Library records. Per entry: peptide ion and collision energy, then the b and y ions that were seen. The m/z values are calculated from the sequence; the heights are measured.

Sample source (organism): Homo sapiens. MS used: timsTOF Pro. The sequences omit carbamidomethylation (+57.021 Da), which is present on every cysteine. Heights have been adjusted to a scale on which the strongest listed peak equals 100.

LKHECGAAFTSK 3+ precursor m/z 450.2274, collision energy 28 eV
234.145 , 100 <y2>
242.186 , 34 <b2>
335.193 , 49 <y3>
363.174 , 10 <b6++>
379.245 , 46 <b3>
398.692 , 44 <b7++>
421.197 , 57 <y8++>
434.211 , 69 <b8++>
482.261 , 64 <y4>
508.288 , 66 <b4>
553.298 , 96 <y5>
554.248 , 67 <y10++>
618.296 , 56 <y11++>
624.335 , 55 <y6>
668.318 , 40 <b5>
681.357 , 54 <y7>
725.340 , 63 <b6>
796.377 , 26 <b7>
841.387 , 49 <y8>
867.414 , 10 <b8>
970.430 , 26 <y9>

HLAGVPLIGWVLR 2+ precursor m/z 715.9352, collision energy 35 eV
251.150 , 76 <b2>
288.203 , 19 <y2>
322.187 , 50 <b3>
379.209 , 76 <b4>
478.277 , 100 <b5>
573.351 , 9 <y4>
575.330 , 44 <b6>
630.372 , 27 <y5>
743.456 , 23 <y6>
856.540 , 41 <y7>
953.593 , 93 <y8>
1052.661 , 19 <y9>
1109.683 , 12 <y10>
1180.720 , 50 <y11>
1293.804 , 12 <y12>

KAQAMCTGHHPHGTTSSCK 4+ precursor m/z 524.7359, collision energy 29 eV
328.198 , 100 <b3>
399.235 , 42 <b4>
439.195 , 84 <y8++>
481.208 , 11 <y4>
530.276 , 11 <b5>
582.255 , 61 <y5>
683.303 , 74 <y6>
690.306 , 49 <b6>
703.815 , 49 <y13++>
740.324 , 80 <y7>
884.869 , 41 <y16++>
974.436 , 23 <y9>
1122.493 , 48 <b10>

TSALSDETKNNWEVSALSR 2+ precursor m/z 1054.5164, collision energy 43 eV
373.208 , 100 <b4>
575.267 , 74 <b6>
632.373 , 44 <y6>
704.310 , 46 <b7>
761.415 , 75 <y7>
947.495 , 50 <y8>
1047.495 , 27 <b10>
1061.537 , 85 <y9>
1404.723 , 15 <y12>
1575.729 , 46 <b14>